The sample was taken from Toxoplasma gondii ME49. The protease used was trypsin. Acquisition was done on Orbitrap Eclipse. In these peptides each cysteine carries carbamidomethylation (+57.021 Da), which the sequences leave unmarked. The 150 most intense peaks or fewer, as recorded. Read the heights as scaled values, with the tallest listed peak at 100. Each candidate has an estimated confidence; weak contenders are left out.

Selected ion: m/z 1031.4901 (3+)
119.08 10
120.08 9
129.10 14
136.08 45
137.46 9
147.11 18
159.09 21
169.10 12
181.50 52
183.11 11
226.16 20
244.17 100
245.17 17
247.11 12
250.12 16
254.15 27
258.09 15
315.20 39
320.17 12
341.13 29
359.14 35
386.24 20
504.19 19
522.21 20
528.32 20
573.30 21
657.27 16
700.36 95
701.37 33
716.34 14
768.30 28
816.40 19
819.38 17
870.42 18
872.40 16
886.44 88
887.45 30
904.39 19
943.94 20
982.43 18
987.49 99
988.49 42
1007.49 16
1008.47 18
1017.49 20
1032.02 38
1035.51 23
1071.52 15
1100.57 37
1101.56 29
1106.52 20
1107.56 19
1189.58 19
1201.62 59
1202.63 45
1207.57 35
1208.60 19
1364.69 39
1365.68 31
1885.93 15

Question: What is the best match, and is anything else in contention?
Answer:
  VTAFATSDELATPCTYYTLTWGDAAAAPK (99%)

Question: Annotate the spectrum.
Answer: 120.08 imm(F), 129.10 y1-H2O, 136.08 imm(Y), 147.11 y1, 159.09 imm(W), 169.10 int. AP, 183.11 b2-H2O, 226.16 y2-H2O, 244.17 y2, 245.17 y2 M+1, 254.15 b3-H2O, 258.09 int. PC, 315.20 y3, 341.13 int. TPC-H2O, 359.14 int. TPC, 386.24 y4, 528.32 y6, 573.30 b6-H2O, 700.36 y8, 701.37 y8 M+1, 886.44 y9, 887.45 y9 M+1, 987.49 y10, 988.49 y10 M+1, 1017.49 b10-H2O, 1035.51 b10, 1100.57 y11, 1106.52 b11, 1189.58 b12-H2O, 1201.62 y12, 1202.63 y12 M+1, 1207.57 b12, 1364.69 y13

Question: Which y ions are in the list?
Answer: y1, y2, y3, y4, y6, y8, y9, y10, y11, y12 and y13.